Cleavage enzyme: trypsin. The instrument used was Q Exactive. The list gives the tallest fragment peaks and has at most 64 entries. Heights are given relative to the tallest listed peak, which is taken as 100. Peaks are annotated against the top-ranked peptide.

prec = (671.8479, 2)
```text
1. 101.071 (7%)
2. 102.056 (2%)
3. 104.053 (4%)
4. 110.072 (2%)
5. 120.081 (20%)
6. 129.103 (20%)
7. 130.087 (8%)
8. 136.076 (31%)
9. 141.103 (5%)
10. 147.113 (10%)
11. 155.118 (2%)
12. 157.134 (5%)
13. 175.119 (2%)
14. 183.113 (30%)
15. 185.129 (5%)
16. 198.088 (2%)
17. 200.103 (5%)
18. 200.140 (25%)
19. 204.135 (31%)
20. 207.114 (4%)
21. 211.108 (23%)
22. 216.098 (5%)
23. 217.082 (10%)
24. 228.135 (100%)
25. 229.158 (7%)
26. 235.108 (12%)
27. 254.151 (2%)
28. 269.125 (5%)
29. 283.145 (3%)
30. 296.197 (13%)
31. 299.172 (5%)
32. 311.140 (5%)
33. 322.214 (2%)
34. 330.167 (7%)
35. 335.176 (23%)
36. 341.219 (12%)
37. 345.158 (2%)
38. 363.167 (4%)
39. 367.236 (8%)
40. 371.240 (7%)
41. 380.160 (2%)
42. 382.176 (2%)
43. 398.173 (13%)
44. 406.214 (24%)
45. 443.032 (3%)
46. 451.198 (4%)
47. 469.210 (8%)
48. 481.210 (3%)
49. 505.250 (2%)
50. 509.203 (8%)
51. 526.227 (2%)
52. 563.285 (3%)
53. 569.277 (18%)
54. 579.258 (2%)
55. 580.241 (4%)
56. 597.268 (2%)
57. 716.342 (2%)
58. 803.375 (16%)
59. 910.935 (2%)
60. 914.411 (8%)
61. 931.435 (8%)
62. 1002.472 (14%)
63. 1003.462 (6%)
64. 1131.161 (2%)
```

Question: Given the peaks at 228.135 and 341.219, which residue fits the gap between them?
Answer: A gap of 113.084 fits leucine or isoleucine (L/I), residue mass 113.084.

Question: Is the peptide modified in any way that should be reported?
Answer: No, there is none to report.

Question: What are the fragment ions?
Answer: 228.135: b2+; 136.076: immonium Y; 204.135: y2+; 200.140: a2+; 406.214: y4+; 211.108: b2-NH3+; 335.176: y3+; 129.103: y1-H2O+; 120.081: immonium F; 569.277: y5+; 803.375: y7+; 1002.472: y9+; 398.173: int SFY; 341.219: b3+; 235.108: int SF; 147.113: y1+; 469.210: int SFYA; 130.087: y1-NH3+; 914.411: y8-NH3+; 931.435: y8+; 101.071: immonium Q; 311.140: int FY; 216.098: int QS; 157.134: int LA-CO; 200.103: int AQ; 185.129: int LA; 299.172: int NLA; 207.114: int SF-CO; 363.167: int QSF; 104.053: immonium M; 283.145: int FY-CO; 716.342: y6+; 526.227: int QSFY; 345.158: int QSF-H2O; 382.176: int FYA; 198.088: int QS-H2O; 380.160: int SFY-H2O

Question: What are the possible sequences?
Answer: LNLAQSFYAMGK (99%)

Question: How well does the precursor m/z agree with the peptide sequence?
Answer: That is an error of +4.6 ppm, since the calculated m/z is 671.8448.

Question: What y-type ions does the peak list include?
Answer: y1, y2, y3, y4, y5, y6, y7, y8 and y9.